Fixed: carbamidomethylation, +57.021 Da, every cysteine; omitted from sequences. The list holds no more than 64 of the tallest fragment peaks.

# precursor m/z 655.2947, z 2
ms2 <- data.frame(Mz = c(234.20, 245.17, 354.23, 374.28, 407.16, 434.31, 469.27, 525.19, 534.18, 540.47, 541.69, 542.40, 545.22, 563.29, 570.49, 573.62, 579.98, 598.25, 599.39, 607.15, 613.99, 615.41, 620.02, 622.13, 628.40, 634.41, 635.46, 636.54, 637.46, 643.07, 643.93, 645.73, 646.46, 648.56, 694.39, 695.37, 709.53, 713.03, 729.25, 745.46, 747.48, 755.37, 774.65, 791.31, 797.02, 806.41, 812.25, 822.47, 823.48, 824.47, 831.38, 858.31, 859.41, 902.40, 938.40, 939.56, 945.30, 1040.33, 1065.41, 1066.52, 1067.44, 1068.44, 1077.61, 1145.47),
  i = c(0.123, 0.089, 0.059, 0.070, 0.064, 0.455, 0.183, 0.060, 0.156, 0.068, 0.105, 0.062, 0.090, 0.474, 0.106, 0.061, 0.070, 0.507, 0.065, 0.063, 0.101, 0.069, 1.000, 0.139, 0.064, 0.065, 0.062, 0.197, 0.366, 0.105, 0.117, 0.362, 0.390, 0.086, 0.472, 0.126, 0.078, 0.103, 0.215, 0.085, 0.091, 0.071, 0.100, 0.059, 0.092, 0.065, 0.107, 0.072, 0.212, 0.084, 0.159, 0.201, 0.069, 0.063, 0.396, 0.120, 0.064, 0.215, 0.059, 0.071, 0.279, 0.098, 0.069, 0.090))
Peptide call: EIEDEMESLSK (prob. 0.99)
PTMs: none | Error: -0.5 ppm | Matched intensity: 50% | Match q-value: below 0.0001 | Source protein: Complement component 1 Q subcomponent-binding protein, mitochondrial (A0A8W8MZ25) | Residues: 75-85 | Protein's organism: Magallana gigas | Order taken from the database: E1-I2, S8-L9, S10-K11
Identified fragments:
mz,ion
234.20,y2
354.23,b3-H2O
434.31,y4
469.27,b4-H2O
534.18,y9^2+
563.29,y5
598.25,b5-H2O
599.39,b5-H2O isotope
646.46,prec-H2O^2+
694.39,y6
695.37,y6 isotope
729.25,b6-H2O
747.48,b6
806.41,y7-NH3
823.48,y7
824.47,y7 isotope
858.31,b7-H2O
859.41,b7-H2O isotope
938.40,y8
939.56,y8 isotope
945.30,b8-H2O
1067.44,y9
1068.44,y9 isotope
1145.47,b10-H2O

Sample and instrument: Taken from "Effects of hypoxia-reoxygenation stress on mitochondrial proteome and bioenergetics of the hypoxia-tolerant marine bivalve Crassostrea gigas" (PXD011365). organism=Magallana gigas. The study asks how hypoxia-reoxygenation stress changes mitochondrial function and the mitochondrial proteome and phosphoproteome of the hypoxia-tolerant Pacific oyster. Gill mitochondria from oysters exposed to normoxia (control), 24 h hypoxia, or hypoxia followed by 1 h reoxygenation were analysed. Total mitochondrial proteome (n=3 per condition) and phosphoprotein-enriched fractions (n=5 per condition) were measured. Sample conditions: material: gill mitochondria; extract: phosphoprotein-enriched mitochondrial proteins. Protease for the digest: trypsin. Fragment m/z values are accurate only to about 0.5.